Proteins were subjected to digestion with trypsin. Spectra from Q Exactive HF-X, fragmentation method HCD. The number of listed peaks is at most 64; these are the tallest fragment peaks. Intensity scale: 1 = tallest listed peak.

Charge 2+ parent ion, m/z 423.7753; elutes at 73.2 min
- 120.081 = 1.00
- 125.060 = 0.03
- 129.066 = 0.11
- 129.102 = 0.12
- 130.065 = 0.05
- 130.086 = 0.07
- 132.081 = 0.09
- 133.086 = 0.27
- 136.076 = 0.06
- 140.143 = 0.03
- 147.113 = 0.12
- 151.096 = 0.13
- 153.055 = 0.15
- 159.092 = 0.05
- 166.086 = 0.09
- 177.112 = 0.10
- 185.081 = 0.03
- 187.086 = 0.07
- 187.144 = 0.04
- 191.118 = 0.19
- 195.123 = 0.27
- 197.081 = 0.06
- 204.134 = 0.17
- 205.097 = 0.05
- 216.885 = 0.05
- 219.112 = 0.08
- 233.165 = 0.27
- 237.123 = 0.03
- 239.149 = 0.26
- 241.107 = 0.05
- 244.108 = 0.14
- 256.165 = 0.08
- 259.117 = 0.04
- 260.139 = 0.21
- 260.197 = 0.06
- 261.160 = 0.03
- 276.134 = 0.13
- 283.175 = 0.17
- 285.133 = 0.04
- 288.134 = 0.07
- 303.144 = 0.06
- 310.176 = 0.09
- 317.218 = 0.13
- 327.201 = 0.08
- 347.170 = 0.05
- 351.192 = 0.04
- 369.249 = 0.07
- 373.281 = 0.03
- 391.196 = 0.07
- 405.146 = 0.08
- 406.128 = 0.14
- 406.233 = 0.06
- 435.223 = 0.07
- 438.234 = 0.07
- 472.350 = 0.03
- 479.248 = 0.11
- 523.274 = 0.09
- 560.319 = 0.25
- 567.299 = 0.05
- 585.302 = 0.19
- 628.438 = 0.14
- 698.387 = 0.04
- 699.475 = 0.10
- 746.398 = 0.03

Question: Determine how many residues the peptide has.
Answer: Peptide length = 8 residues.

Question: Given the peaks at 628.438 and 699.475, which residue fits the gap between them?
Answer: The spacing of 71.037 matches alanine (A), whose residue mass is 71.037.

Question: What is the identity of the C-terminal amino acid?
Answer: Lysine, symbol K.

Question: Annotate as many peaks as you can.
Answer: y1 = 147.113; y2 = 260.197; y3 = 373.281; y4 = 472.350; y6 = 628.438; y7 = 699.475; b2 = 219.112; b3 = 276.134; y1-H2O = 129.102; y1-NH3 = 130.086; a2 = 191.118; internal GVV = 256.165; internal AGVV = 327.201; internal GVVL = 369.249; Imm-F = 120.081

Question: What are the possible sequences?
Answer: {"FAGVVLLK": "99%"}

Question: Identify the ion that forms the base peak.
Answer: m/z 120.081 is assigned as Imm-F, that is, the immonium ion of phenylalanine.

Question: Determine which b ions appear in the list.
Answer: b2 and b3.